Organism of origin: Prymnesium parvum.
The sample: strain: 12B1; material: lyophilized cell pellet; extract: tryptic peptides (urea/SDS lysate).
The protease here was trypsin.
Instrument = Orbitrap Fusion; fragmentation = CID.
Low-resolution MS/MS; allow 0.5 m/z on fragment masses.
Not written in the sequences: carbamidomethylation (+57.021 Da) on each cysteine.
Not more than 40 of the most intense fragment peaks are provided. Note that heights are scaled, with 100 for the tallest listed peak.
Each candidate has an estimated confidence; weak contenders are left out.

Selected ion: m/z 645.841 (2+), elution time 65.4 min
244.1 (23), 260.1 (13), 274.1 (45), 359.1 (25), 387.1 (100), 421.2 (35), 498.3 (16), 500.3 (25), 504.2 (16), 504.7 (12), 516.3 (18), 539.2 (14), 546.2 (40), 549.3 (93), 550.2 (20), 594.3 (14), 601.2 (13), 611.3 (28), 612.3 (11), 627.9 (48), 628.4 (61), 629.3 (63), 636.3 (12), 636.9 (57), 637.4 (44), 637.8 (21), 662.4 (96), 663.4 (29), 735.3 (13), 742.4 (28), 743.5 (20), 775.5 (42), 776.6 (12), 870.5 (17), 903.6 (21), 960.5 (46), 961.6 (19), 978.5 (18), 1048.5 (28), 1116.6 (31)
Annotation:
mz,ion
260.1,b3
274.1,y2
421.2,y3
498.3,b6-H2O
516.3,b6
549.3,y4
550.2,y4 13C
611.3,b7-H2O
612.3,b7-H2O 13C
629.3,b7
636.9,precursor-H2O 2+
662.4,y5
663.4,y5 13C
742.4,b8
775.5,y6
776.6,y6 13C
870.5,b9
903.6,y7
960.5,y8
961.6,y8 13C
1116.6,b11
Rank 1: GTTAGQIIQM(ox)VR (99%)
Formula: C53H95N17O18S
Theoretical neutral mass: 1289.6762 Da
Bonds covered: 9 of 11
Organism: Prymnesium parvum
Observed mass: 1289.667 Da
Stretches of unproven order: G1-T3